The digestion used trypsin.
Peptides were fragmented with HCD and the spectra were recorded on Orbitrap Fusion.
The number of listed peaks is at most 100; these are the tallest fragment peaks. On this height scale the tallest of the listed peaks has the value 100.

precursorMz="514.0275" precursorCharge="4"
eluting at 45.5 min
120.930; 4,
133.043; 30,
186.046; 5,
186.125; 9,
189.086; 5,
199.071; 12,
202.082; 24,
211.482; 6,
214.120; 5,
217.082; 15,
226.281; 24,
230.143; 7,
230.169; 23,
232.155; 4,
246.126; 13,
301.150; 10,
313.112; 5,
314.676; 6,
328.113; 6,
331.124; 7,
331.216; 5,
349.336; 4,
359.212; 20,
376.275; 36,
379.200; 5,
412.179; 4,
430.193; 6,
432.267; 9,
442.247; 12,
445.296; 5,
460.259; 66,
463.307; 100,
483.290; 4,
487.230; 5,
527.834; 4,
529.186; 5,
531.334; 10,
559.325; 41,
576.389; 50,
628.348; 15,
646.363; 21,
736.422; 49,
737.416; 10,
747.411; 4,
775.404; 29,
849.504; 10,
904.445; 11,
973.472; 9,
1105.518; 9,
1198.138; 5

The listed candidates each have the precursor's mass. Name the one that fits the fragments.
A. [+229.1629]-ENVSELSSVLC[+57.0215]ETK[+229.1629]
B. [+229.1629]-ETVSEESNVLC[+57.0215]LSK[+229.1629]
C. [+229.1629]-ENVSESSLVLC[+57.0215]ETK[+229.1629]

B fits best.

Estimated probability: 99%
Interpreted peaks:
* 376.275 = y1
* 463.307 = y2
* 232.155 = y2²⁺
* 576.389 = y3
* 736.422 = y4
* 849.504 = y5
* 359.212 = b1
* 460.259 = b2
* 559.325 = b3
* 646.363 = b4
* 775.404 = b5
* 904.445 = b6
* 1105.518 = b8
* 445.296 = y2-H2O
* 442.247 = b2-H2O
* 628.348 = b4-H2O
* 973.472 = b7-H2O
* 331.216 = a1
* 432.267 = a2
* 531.334 = a3
* 747.411 = a5
* 186.125 = int. NV-CO
* 189.086 = int. SE-CO
* 199.071 = int. SE-H2O
* 202.082 = int. SN
* 214.120 = int. NV
* 217.082 = int. SE
* 301.150 = int. SNV
* 313.112 = int. ESN-H2O
* 331.124 = int. ESN
* 430.193 = int. ESNV
* 487.230 = int. NVLC[+57.0215]
* 133.043 = C(cam) immonium
* 230.169 = intact tag